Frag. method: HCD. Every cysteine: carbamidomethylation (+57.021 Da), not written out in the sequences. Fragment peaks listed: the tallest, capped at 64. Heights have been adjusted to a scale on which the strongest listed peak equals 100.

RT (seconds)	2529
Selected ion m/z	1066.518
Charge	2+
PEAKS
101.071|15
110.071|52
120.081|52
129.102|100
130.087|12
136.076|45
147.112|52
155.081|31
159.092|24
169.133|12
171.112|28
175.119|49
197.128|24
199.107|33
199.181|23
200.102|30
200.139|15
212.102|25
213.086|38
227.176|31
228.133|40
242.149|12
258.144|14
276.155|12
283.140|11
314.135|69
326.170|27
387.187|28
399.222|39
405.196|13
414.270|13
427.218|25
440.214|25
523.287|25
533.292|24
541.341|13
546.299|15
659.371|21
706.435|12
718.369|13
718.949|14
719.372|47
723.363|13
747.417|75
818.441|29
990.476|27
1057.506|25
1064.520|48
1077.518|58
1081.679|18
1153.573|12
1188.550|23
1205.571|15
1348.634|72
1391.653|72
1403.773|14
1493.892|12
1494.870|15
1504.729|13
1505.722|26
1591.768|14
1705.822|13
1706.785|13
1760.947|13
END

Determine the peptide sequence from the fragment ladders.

Charge 2+ and m/z 1066.518 put the neutral mass of the precursor at 2131.021 Da.

Reading from the C-terminal end, the y series starts at water plus a proton (19.018):
y1 147.112: +128.094 = K
y2 276.155: +129.043 = E
y3 405.196: +129.041 = E
y4 533.292: +128.096 = K
y5 719.372: +186.080 = W
y6 818.441: +99.069 = V
y8 990.476: +172.035 = a mass that would fit D + G
y9 1077.518: +87.042 = S
y10 1205.571: +128.053 = Q
y11 1391.653: +186.082 = W
y12 1504.729: +113.076 = L/I
y13 1591.768: +87.039 = S
y14 1705.822: +114.054 = N
From the last y ion up to MH+: 426.21 = a gap, not read here

b series from the N-terminal end, starting value H+ (1.007):
b2 199.107: +198.100 = a mass that would fit P + T
b3 314.135: +115.028 = D
b4 427.218: +113.083 = L/I

Combined: <198.100>DLNSLWQS<172.035>VWKEEK. These steps give only the mass of each gap. Mass does not tell L from I, so L stands for either.

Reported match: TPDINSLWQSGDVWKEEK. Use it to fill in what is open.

TP weighs 198.100, for the gap of 198.100.
GD weighs 172.048, for the gap of 172.035.
Peptide mass: 2131.022 Da (calculated).

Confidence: firm, 99%
Ion assignments:
* 101.071 = Q immonium
* 129.102 = y1-H2O
* 130.087 = y1-NH3
* 147.112 = y1
* 159.092 = W immonium
* 171.112 = a2
* 199.107 = b2
* 258.144 = y2-H2O
* 276.155 = y2
* 314.135 = b3
* 326.170 = int PDI
* 387.187 = y3-H2O
* 399.222 = a4
* 405.196 = y3
* 427.218 = b4
* 440.214 = int PDIN
* 533.292 = y4
* 719.372 = y5
* 723.363 = b7-H2O
* 818.441 = y6
* 990.476 = y8
* 1057.506 = parent-H2O 2+
* 1077.518 = y9
* 1188.550 = y10-NH3
* 1205.571 = y10
* 1391.653 = y11
* 1504.729 = y12
* 1591.768 = y13
* 1705.822 = y14